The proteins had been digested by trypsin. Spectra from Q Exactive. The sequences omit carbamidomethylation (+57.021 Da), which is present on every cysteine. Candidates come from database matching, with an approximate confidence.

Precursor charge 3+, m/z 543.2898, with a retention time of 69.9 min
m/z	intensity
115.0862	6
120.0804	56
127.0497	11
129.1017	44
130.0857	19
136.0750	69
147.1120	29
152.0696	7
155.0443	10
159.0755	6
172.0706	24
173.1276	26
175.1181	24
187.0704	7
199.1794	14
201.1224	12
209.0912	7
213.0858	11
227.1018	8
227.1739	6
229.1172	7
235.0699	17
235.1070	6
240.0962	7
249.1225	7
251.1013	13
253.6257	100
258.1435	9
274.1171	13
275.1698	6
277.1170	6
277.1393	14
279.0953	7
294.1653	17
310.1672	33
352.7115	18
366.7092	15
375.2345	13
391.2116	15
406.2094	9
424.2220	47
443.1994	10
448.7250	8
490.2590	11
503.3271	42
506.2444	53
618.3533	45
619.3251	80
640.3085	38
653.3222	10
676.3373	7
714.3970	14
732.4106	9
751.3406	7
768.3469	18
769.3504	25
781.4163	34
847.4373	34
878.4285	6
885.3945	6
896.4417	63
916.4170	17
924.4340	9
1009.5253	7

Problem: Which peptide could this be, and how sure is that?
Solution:
1. HRPDLIDYDSLRK, probability 99%

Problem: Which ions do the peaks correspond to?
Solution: y1-H2O = 129.1017, y1-NH3 = 130.0857, imm Y = 136.0750, y1 = 147.1120, int(SL-CO) = 173.1276, int(LI-CO) = 199.1794, int(SL) = 201.1224, int(PD) = 213.0858, int(LI) = 227.1739, int(DL) = 229.1172, int(DY-CO) = 251.1013, b4++ = 253.6257, b2-NH3 = 277.1393, int(DY) = 279.0953, b2 = 294.1653, b5++ = 310.1672, b6++ = 366.7092, y6++ = 391.2116, b7++ = 424.2220, y7++ = 448.7250, y4 = 503.3271, b4 = 506.2444, y5 = 618.3533, b5 = 619.3251, b6-H2O = 714.3970, b6 = 732.4106, y6 = 781.4163, b7 = 847.4373, y7-H2O = 878.4285, y7 = 896.4417, y8 = 1009.5253
Probable co-eluting peptide: GNFESFMQK, 2+, precursor 544.25. Ions: b2 = 172.0706, y2 = 275.1698, y3 = 406.2094, y5 = 640.3085, y6 = 769.3504, y7 = 916.4170